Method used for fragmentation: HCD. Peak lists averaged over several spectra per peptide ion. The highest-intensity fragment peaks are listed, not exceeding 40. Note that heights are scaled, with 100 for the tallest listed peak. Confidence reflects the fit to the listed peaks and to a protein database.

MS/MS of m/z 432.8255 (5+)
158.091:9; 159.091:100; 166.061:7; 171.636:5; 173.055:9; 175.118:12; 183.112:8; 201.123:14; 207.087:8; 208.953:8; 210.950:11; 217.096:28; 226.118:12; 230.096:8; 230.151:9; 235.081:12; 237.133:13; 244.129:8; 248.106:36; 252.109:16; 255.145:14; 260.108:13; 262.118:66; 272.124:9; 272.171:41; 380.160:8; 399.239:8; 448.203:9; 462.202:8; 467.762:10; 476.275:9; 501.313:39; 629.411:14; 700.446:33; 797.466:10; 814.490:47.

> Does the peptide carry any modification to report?
No, none.

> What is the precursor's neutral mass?
2159.091 Da [(m/z − 1.00728) × 5].

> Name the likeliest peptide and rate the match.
{"FNWYVDGVEVHNAKTKPR": "confident, 99%"}

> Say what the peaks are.
158.091 -> y1-NH3 | 159.091 -> W immonium | 173.055 -> internal-DG | 175.118 -> y1 | 230.151 -> internal-KT | 237.133 -> internal-VH | 252.109 -> internal-HN | 255.145 -> y2-NH3 | 262.118 -> b2 | 272.124 -> internal-VDG | 272.171 -> y2 | 399.239 -> y7-NH3 2+ | 448.203 -> b3 | 467.762 -> y8-NH3 2+ | 476.275 -> y8 2+ | 501.313 -> y4 | 629.411 -> y5 | 700.446 -> y6 | 797.466 -> y7-NH3 | 814.490 -> y7

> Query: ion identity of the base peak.
Peak at m/z 159.091, assigned W immonium: the immonium ion of tryptophan.

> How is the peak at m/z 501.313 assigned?
m/z 501.313 is y4: the last 4 residues (TKPR), charge 1+.

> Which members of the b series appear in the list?
b2 and b3.